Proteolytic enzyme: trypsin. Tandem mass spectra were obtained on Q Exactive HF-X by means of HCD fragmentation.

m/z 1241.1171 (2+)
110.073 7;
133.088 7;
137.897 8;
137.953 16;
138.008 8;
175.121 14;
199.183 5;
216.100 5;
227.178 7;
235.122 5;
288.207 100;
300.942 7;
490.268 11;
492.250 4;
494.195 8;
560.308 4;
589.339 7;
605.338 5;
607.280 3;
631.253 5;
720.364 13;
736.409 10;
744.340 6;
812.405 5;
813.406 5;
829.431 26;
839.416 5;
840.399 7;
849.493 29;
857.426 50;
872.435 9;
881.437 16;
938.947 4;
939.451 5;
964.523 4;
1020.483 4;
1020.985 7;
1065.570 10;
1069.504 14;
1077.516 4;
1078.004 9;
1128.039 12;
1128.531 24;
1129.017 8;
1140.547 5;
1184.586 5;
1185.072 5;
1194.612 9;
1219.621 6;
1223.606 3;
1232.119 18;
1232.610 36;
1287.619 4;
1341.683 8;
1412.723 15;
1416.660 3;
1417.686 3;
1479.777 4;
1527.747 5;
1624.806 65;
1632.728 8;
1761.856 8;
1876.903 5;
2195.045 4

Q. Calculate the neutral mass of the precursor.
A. 2480.220 Da, where the mass equals 2 times (m/z − 1.00728).

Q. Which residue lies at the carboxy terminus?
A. R, arginine.

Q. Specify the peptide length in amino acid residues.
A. Peptide length = 21 residues.

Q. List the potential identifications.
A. ILTNYDHPDAFETDLFVSDLR (0.99)

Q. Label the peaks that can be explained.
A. 110.073 is H immonium; 175.121 is y_1; 199.183 is a_2; 216.100 is int(TN); 227.178 is b_2; 235.122 is int(HP); 288.207 is y_2; 490.268 is y_4; 492.250 is int(LTNY); 494.195 is int(TNYD); 589.339 is y_5; 605.338 is b_5; 720.364 is b_6; 736.409 is y_6; 829.431 is a_7; 839.416 is b_7-H2O; 840.399 is b_7-NH3; 849.493 is y_7; 857.426 is b_7; 872.435 is y_15-H2O^2+; 881.437 is y_15^2+; 938.947 is y_16^2+; 939.451 is y_16^2+ isotope; 964.523 is y_8; 1020.483 is y_17^2+; 1020.985 is y_17^2+ isotope; 1065.570 is y_9; 1069.504 is b_9; 1077.516 is y_18^2+; 1128.039 is y_19^2+; 1140.547 is b_10; 1194.612 is y_10; 1232.119 is parent-H2O^2+; 1232.610 is parent-NH3^2+; 1287.619 is b_11; 1341.683 is y_11; 1412.723 is y_12; 1416.660 is b_12; 1527.747 is y_13; 1624.806 is y_14; 1632.728 is b_14; 1761.856 is y_15; 1876.903 is y_16